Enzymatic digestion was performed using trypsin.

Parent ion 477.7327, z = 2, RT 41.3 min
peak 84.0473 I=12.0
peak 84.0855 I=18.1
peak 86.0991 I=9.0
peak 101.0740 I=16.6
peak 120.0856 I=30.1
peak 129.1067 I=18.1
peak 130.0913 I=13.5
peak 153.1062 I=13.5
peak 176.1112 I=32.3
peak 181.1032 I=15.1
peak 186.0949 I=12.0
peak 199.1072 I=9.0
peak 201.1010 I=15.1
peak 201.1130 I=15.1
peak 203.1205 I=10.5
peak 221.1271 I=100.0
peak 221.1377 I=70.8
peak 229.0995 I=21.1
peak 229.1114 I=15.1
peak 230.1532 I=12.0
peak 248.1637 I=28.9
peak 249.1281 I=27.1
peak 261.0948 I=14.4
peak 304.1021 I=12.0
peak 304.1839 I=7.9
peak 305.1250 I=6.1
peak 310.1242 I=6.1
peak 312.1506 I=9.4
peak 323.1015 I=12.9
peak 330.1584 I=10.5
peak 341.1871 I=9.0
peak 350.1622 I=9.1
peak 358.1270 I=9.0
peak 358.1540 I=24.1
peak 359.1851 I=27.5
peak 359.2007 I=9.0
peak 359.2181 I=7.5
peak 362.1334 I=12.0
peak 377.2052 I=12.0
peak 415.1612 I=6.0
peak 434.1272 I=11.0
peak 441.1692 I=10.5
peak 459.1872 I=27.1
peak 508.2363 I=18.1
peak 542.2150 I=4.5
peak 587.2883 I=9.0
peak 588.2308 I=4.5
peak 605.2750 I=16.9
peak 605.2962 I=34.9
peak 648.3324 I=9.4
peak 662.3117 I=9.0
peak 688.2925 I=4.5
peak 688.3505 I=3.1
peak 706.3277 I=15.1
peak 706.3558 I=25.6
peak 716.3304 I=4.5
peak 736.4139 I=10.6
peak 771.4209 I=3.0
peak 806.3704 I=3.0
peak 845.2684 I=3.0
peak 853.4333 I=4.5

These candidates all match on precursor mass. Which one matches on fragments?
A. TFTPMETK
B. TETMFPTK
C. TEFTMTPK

Chosen: A (TFTPMETK). b and y ions matched to peaks: 6 for A, 1 for B and 0 for C.

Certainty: high, 99%
Ion assignments:
221.1271	a2
230.1532	y2-H2O
248.1637	y2
249.1281	b2
359.2007	y3-H2O
377.2052	y3
508.2363	y4
587.2883	y5-H2O
605.2962	y5
688.3505	y6-H2O
706.3558	y6
853.4333	y7